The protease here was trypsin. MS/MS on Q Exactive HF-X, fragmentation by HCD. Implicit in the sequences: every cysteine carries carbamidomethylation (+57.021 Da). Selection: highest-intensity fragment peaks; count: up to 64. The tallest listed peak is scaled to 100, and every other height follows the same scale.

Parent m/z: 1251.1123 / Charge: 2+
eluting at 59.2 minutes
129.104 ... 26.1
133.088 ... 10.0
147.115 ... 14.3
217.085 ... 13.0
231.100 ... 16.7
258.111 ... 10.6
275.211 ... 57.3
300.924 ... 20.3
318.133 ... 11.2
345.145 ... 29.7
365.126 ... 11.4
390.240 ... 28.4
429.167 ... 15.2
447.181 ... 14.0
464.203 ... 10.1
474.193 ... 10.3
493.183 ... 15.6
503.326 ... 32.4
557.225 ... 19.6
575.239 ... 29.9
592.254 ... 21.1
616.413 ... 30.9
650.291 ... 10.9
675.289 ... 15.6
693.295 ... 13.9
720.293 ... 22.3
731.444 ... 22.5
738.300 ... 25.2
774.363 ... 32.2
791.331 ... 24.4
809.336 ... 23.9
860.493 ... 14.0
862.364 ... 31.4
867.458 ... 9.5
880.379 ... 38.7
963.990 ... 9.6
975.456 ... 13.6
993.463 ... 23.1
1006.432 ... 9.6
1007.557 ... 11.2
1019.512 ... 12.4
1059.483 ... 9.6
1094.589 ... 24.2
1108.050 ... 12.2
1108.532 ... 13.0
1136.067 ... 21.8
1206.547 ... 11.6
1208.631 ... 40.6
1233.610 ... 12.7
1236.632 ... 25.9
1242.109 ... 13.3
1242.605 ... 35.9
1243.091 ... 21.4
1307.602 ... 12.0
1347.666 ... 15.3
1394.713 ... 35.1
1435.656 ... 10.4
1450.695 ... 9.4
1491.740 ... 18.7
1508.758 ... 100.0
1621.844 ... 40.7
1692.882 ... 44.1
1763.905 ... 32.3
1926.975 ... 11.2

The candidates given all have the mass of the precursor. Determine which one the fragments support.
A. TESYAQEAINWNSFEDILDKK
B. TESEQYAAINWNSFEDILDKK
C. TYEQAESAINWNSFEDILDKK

Choose B, TESEQYAAINWNSFEDILDKK.

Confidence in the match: near certain, 99%
Ions assigned: y1 147.115; y2 275.211; y3 390.240; y4 503.326; y5 616.413; y6 731.444; y7 860.493; y8 1007.557; y9 1094.589; y10 1208.631; y11 1394.713; y12 1508.758; y13 1621.844; y14 1692.882; y15 1763.905; y16 1926.975; y16^2+ 963.990; y19^2+ 1136.067; b2 231.100; b3 318.133; b4 447.181; b5 575.239; b6 738.300; b7 809.336; b8 880.379; b9 993.463; y1-H2O 129.104; y12-NH3 1491.740; y17-NH3^2+ 1019.512; b4-H2O 429.167; b5-H2O 557.225; b6-H2O 720.293; b7-H2O 791.331; b8-H2O 862.364; b9-H2O 975.456; p-H2O^2+ 1242.109; p-NH3^2+ 1242.605; internal ES 217.085; internal EQ 258.111; internal SEQ 345.145; internal ESEQ 474.193